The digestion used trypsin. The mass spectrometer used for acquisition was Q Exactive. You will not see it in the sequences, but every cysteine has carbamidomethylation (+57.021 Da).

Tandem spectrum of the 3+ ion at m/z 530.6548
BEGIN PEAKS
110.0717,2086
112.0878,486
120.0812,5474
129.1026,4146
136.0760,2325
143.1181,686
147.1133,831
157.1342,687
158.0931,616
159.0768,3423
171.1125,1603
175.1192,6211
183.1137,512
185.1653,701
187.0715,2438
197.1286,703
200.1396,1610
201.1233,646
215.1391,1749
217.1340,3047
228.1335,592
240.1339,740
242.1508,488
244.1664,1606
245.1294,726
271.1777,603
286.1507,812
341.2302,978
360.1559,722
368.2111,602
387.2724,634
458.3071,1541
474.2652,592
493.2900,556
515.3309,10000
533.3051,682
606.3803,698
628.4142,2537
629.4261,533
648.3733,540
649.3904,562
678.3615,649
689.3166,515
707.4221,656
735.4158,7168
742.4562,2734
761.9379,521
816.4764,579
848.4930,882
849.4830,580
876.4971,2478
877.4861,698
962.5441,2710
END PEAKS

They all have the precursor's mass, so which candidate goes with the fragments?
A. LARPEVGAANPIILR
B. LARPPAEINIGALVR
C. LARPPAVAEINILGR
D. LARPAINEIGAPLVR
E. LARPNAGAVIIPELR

Option B. The matched b and y ions number 2 for A, 11 for B, 4 for C, 3 for D and 2 for E.

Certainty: very high, 99%
Marked peaks:
mz,ion
112.09,imm(R-NH3)
143.12,internal IG-CO
157.13,a(2)
158.09,y(1)-NH3
171.11,internal IG
175.12,y(1)
200.14,internal IN-CO
228.13,internal IN
242.15,internal IGA
341.23,b(3)
368.21,b(7)^2
387.27,y(3)
458.31,y(4)
515.33,y(5)
628.41,y(6)
707.42,a(7)
735.42,b(7)
742.46,y(7)
848.49,b(8)
962.54,b(9)